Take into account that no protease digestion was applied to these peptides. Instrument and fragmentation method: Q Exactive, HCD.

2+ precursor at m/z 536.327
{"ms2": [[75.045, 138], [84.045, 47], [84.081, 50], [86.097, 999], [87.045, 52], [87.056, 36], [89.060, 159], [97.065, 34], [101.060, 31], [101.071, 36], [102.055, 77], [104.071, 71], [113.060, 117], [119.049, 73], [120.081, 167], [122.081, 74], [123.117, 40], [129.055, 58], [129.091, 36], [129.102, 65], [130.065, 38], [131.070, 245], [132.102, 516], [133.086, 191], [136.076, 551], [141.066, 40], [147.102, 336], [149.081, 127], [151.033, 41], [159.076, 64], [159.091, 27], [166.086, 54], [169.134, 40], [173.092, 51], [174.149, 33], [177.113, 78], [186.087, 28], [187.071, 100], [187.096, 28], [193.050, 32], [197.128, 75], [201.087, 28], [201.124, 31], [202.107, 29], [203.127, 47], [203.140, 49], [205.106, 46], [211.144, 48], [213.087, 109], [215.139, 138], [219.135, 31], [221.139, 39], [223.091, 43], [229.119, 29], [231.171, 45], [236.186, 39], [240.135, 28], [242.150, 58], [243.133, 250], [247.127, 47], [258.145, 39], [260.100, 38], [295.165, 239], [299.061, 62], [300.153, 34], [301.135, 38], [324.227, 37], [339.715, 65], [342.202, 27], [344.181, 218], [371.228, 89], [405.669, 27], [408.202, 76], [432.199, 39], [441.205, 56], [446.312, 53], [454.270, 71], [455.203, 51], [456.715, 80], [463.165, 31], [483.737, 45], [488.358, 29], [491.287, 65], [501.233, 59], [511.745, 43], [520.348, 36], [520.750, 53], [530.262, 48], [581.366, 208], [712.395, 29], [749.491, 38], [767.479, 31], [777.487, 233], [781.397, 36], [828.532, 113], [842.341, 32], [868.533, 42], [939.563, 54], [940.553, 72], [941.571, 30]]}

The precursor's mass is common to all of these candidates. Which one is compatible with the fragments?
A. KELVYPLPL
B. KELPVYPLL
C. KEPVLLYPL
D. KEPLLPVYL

Answer: D
b and y ions matched to peaks: 4 for A, 4 for B, 4 for C and 8 for D.

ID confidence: 98%
Ion assignments: immonium E-H2O = 84.05, immonium K-NH3 = 84.08, immonium L/I = 86.10, immonium E = 102.06, y1 = 132.10, immonium Y = 136.08, b2-H2O = 240.14, b2 = 258.15, y2 = 295.17, int(PLL) = 324.23, b6²⁺ = 339.72, y4 = 491.29, int(PLLPV) = 520.35, b5 = 581.37, a7 = 749.49, b7 = 777.49, b8 = 940.55